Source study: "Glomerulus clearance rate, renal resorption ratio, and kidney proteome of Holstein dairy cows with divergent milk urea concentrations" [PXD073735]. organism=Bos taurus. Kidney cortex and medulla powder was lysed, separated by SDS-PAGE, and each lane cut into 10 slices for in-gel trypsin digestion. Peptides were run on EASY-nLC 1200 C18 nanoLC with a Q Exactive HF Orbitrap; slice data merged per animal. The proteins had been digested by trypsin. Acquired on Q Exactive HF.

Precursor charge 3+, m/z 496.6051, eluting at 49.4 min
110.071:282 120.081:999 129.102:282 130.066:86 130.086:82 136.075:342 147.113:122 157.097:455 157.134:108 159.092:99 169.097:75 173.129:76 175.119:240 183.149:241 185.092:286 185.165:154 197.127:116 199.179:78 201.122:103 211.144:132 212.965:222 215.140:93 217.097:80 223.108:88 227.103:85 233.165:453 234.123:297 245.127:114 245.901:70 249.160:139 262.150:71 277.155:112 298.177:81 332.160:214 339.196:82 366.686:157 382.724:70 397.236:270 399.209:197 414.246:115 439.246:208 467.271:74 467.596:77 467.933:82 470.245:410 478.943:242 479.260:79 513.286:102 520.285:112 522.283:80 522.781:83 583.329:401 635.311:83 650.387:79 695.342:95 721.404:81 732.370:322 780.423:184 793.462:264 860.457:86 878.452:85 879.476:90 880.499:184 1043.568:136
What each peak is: 175.119 (y1 +R), 262.150 (y2 +S), 399.209 (y3 +H), 470.245 (y4 +A), 583.329 (y5 +I), 793.462 (y7 +PI), 397.236 (y7(2+)), 880.499 (y8 +S), 1043.568 (y9 +Y), 522.283 (y9(2+)), 467.596 (y12(3+) +PFI), 185.092 (b2 +SP), 332.160 (b3 +F), 695.342 (b6 +IYS), 157.097 (a2), 183.149 (internal-PI-CO), 211.144 (internal-PI), 245.127 (internal-PF), 249.160 (internal-IY-CO), 277.155 (internal-IY), 298.177 (internal-SPI), 110.071 (immonium H), 120.081 (immonium F), 136.075 (immonium Y), 467.933 (y12(3+) iso1), 522.781 (y9(2+) iso1)
Ranked matches: {"SPFIYSPIIAHSR": "very strong, 99%"}
Modifications: none
Molecular formula: C70H106N18O18
Calculated monoisotopic mass: 1486.7932 Da
Precursor mass error: +0.1 ppm
Backbone bonds with an ion: 11 of 12
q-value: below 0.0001
Order not fixed by the main ion series: P7-I8